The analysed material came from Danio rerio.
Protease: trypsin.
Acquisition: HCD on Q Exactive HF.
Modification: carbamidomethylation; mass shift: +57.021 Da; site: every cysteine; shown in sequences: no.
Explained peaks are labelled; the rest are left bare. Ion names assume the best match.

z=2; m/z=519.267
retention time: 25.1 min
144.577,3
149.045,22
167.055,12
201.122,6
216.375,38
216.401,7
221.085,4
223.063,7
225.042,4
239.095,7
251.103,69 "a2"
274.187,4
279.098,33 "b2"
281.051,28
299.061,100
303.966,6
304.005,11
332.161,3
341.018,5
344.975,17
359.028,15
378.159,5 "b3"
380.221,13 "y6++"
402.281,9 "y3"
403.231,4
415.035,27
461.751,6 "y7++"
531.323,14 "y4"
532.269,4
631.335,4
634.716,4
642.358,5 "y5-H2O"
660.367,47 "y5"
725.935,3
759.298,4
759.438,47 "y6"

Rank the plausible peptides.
{"DYVEEVRK": "secure"}

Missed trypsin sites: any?
Yes, 1; the enzyme did not cut after R7.

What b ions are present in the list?
b2 and b3.

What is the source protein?
Synaptic vesicle membrane protein VAT-1 homolog (vat1, Q8JFV8), residues 266 to 273.

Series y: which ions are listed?
y3, y4, y5, y6 and y7.